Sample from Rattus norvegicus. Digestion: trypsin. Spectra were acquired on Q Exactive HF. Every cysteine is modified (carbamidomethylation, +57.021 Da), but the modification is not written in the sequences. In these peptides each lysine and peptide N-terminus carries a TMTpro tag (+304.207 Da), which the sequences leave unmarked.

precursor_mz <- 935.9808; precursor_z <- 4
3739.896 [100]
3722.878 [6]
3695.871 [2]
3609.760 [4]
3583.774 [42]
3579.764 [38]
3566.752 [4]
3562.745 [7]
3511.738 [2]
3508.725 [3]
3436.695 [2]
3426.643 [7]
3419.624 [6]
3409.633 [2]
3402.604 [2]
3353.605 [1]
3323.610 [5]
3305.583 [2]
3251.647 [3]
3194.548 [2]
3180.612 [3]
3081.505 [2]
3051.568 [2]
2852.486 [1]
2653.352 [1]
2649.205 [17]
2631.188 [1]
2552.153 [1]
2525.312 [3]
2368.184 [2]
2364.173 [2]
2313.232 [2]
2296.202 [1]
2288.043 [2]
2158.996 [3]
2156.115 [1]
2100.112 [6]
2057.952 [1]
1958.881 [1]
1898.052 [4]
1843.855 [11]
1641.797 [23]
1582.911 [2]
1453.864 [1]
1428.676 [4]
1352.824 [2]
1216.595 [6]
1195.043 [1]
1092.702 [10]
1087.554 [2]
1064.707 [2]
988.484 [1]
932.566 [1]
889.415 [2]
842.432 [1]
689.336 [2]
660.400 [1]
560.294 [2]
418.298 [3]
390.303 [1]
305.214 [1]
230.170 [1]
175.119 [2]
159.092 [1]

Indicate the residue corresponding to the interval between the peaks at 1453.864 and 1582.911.
For a gap of 129.047, the match is glutamate (E), with residue mass 129.043.

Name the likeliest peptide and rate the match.
IQNKPYTETVDSDGRPDEVVAEEAWQR (firm)

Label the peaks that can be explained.
W immonium at 159.09 | y1 at 175.12 | intact tag at 305.21 | a1 at 390.30 | b1 at 418.30 | y4 at 560.29 | b3 at 660.40 | y5 at 689.34 | y7 at 889.42 | y8 at 988.48 | a4 at 1064.71 | y9 at 1087.55 | b4 at 1092.70 | y21^2 at 1195.04 | y10 at 1216.60 | b6 at 1352.82 | y12 at 1428.68 | b7 at 1453.86 | b8 at 1582.91 | y14 at 1641.80 | y16 at 1843.86 | b11 at 1898.05 | y17 at 1958.88 | y18 at 2057.95 | b13 at 2100.11 | y19 at 2159.00 | y20 at 2288.04 | b15-NH3 at 2296.20 | b15 at 2313.23 | b17 at 2525.31 | y22 at 2552.15 | y23-H2O at 2631.19 | y23 at 2649.21 | b20 at 2852.49 | y24 at 3081.51 | y26-H2O at 3305.58 | y26 at 3323.61

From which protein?
Ubiquitin carboxyl-terminal hydrolase 19 (Usp19, Q6J1Y9), residues 646 to 672.

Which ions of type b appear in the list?
b1, b3, b4, b6, b7, b8, b11, b13, b15, b17 and b20.